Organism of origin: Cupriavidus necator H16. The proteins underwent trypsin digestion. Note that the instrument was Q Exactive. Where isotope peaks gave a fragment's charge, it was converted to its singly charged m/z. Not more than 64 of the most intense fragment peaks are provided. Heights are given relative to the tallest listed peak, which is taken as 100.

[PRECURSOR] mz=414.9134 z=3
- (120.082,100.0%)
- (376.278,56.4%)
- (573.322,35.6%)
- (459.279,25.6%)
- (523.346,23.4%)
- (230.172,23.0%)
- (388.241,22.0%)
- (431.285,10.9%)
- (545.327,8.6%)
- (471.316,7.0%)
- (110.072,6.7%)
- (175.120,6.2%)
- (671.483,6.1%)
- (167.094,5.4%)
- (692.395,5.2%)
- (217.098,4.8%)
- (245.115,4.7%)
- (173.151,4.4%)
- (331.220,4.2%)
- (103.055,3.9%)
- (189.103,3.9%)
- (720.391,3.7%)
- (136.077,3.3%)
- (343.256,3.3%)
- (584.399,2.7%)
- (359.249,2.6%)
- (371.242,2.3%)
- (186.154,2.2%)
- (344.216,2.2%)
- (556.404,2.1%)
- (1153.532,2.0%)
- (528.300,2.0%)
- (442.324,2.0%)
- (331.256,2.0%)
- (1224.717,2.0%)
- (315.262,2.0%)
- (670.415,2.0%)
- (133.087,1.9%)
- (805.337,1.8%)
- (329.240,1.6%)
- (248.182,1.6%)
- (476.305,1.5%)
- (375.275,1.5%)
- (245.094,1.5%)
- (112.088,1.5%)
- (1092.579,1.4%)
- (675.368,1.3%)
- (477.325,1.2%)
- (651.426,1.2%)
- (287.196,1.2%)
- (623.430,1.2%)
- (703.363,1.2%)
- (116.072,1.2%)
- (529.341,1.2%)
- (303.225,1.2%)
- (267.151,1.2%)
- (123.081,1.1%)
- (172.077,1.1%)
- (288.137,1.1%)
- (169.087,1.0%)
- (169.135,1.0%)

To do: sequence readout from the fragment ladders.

With m/z 414.9134 and charge 3+, the precursor has a neutral mass of 1241.718 Da.

y ladder, starting at 19.018 for water plus a proton, read from the C-terminus:
y1 376.278: +357.260 = K(+229.16)
y2 523.346: +147.068 = F
y3 670.415: +147.069 = F
Intact peptide (MH+) less the final y ion: 572.31 = an unassigned stretch

We read the b series from the N-terminus, starting from a proton (1.007):
b1 331.220: +330.213 = T with the terminal +229.16
b2 388.241: +57.021 = G
b3 459.279: +71.038 = A
b4 573.322: +114.043 = N
b5 720.391: +147.069 = F
Gap from the last b ion to MH+ - H2O: 504.32 = a gap (could be F + K(+229.16), in either order)

Answer: the peptide is (tmt)-TGANFFK(tmt), with calculated mass 1241.717 Da.

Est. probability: 98%
Peak identities: 376.28 -> y1, 523.35 -> y2, 670.42 -> y3, 331.22 -> b1, 388.24 -> b2, 459.28 -> b3, 573.32 -> b4, 720.39 -> b5, 359.25 -> y1-NH3, 703.36 -> b5-NH3, 303.23 -> a1, 431.29 -> a3, 545.33 -> a4, 692.40 -> a5, 120.08 -> imm F, 230.17 -> cleaved tag